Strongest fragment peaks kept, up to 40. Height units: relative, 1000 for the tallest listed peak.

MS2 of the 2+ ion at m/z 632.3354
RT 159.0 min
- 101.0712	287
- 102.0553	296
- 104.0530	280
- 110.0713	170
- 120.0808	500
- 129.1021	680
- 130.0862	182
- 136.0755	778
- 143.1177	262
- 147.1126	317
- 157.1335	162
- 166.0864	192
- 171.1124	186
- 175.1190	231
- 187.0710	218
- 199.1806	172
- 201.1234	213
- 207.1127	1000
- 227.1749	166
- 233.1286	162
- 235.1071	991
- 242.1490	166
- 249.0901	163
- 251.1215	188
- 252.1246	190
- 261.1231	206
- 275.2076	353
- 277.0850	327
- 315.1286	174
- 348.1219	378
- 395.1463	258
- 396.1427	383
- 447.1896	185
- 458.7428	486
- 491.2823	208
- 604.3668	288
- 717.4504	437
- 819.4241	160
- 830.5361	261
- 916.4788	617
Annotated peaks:
102.0553 → E immonium
104.0530 → M immonium
129.1021 → y1-H2O+
130.0862 → y1-NH3+
136.0755 → Y immonium
147.1126 → y1+
207.1127 → a2+
235.1071 → b2+
458.7428 → y8++
819.4241 → y7+
916.4788 → y8+
Assignment: AYLPAMDLIEK (prob. 90%)
Molecular formula: C58H94N12O17S
Cleavages seen: 4 of 10
Measured neutral mass: 1262.656 Da
Order not shown by the fragments: A1-Y2, A5-E10

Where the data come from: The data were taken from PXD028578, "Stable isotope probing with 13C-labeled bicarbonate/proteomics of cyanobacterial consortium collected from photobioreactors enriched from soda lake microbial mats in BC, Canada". Enzyme: trypsin. The instrument was Q Exactive, and the fragmentation method was HCD.